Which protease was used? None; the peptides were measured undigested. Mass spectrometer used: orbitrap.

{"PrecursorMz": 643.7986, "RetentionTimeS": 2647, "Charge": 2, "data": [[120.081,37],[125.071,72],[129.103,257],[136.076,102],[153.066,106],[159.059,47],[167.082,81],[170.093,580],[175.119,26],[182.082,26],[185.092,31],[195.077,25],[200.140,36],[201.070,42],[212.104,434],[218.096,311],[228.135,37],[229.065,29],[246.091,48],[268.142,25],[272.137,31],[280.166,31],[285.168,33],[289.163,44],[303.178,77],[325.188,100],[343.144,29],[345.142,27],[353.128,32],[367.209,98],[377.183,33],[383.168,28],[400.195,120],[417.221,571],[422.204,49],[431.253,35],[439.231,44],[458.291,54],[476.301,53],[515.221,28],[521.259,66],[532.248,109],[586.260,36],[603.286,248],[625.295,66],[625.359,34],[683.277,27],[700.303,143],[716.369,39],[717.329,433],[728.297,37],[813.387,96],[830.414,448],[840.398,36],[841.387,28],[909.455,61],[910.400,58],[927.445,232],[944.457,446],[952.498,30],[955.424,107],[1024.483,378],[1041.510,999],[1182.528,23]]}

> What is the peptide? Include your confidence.
NMPNLNADQRN
Reliability: very high
Alternative assignments: n/a

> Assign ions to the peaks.
1041.510: y9 | 417.221: y3 | 830.414: y7 | 944.457: y8 | 212.104: int(PN) | 717.329: y6 | 1024.483: y9-NH3 | 218.096: a2 | 603.286: y5 | 700.303: y6-NH3 | 400.195: y3-NH3 | 532.248: y4 | 325.188: int(PNL) | 813.387: y7-NH3 | 625.295: int(PNLNAD) | 521.259: y9^2 | 246.091: b2 | 289.163: y2 | 439.231: int(PNLN) | 228.135: int(NL) | 586.260: y5-NH3 | 200.140: int(NL-CO) | 285.168: int(QR) | 272.137: y2-NH3 | 229.065: b2-NH3 | 343.144: b3 | 515.221: y4-NH3

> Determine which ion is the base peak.
m/z 1041.510 represents y9, namely the last 9 residues (PNLNADQRN), charge 1+.

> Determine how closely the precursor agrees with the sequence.
The m/z calculates to 643.7989, so the error is -0.5 ppm.